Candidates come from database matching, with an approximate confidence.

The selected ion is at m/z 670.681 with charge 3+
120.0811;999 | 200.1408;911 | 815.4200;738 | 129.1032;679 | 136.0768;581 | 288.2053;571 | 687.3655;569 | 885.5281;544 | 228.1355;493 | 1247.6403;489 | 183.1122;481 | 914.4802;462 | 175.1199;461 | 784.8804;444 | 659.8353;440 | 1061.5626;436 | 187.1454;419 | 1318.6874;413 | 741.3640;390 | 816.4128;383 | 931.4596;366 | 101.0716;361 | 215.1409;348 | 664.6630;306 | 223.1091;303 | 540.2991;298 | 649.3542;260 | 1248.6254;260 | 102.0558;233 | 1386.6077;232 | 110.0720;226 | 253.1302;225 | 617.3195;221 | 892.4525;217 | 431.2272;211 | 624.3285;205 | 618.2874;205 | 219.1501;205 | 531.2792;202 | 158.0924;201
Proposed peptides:
#1 QVLTSYAGEFVQFHDLR: 0.90
Modifications: none
Molecular formula: C92H136N24O27
Calculated mass: 2009.0007 Da
Intensity explained: 71%
Backbone bonds with an ion: 12 of 16
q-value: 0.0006
Source protein: Cation diffusion facilitator family transporter (SAMN02745219_01950, A0A1M6H990)
Residues: 229-245
Precursor neutral mass: 2009.021 Da
Residues whose order the peaks leave open: Q1-V2, L3-T4, G8-E9, H14-D15
Peak labels: imm(F) 120.0811, a2 200.1408, y6 815.4200, imm(Y) 136.0768, y2 288.2053, y5 687.3655, b2 228.1355, y10 1247.6403, y7 914.4802, y1 175.1199, y13²⁺ 784.8804, y11²⁺ 659.8353, y8 1061.5626, int LT-CO 187.1454, y11 1318.6874, y12²⁺ 741.3640, b9-H2O 931.4596, a1 101.0716, int LT 215.1409, prec-H2O³⁺ 664.6630, y4 540.2991, imm(E) 102.0558, imm(H) 110.0720, y8²⁺ 531.2792, y1-NH3 158.0924

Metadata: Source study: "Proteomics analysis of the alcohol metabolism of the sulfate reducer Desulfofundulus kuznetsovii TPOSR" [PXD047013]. Taxon: Desulfofundulus sp. TPOSR. The sample: strain: TPOSR (DSM 110707); genome: GCF_011393055.1; material: cells; treatment: lactate (20 mM) as electron donor; time: mid-exponential phase. The digest was prepared with trypsin. The measurements used Orbitrap Exploris 480 as the mass spectrometer and HCD for fragmentation.